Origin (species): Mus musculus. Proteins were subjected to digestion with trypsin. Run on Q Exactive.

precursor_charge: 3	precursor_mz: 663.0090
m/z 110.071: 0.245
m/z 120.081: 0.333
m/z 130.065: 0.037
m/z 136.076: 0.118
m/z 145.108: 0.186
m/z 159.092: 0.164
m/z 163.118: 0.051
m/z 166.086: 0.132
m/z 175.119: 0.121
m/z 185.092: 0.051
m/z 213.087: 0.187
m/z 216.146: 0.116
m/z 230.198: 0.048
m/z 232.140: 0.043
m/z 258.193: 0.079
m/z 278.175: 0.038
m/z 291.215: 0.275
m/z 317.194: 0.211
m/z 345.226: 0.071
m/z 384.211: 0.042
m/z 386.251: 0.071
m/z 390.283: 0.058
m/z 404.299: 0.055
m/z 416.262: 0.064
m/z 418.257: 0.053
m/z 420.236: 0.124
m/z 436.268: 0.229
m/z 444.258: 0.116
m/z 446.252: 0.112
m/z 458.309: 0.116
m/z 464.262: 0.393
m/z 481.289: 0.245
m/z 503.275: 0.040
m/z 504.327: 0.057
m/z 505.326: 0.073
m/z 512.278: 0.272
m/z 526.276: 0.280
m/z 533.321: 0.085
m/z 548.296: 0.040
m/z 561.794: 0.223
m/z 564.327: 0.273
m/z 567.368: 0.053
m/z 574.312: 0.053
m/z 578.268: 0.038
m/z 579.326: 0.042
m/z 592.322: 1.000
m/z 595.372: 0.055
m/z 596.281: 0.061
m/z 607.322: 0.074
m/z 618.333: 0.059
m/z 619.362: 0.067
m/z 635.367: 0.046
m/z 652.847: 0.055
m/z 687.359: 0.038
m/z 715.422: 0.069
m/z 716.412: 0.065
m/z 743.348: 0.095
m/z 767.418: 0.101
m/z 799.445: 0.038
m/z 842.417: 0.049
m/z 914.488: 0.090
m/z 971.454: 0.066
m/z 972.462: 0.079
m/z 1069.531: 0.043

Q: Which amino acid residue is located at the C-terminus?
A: F, that is, phenylalanine.

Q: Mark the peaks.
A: 110.071 -> H immonium, 120.081 -> F immonium, 145.108 -> tag ion, 166.086 -> y1+, 232.140 -> b1+, 345.226 -> b2+, 384.211 -> b6++, 458.309 -> b3+, 526.276 -> b8++, 561.794 -> b9++, 595.372 -> b4+, 618.333 -> b10++, 652.847 -> b11-H2O++, 767.418 -> b6+, 914.488 -> b7+

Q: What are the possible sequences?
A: [+144.1021]-SLLHGDFHALSSSPDLF, 99%

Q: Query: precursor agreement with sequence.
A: The expected m/z is 663.0062, making the error +4.2 ppm.

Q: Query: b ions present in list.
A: b1, b2, b3, b4, b6, b7, b8, b9 and b10.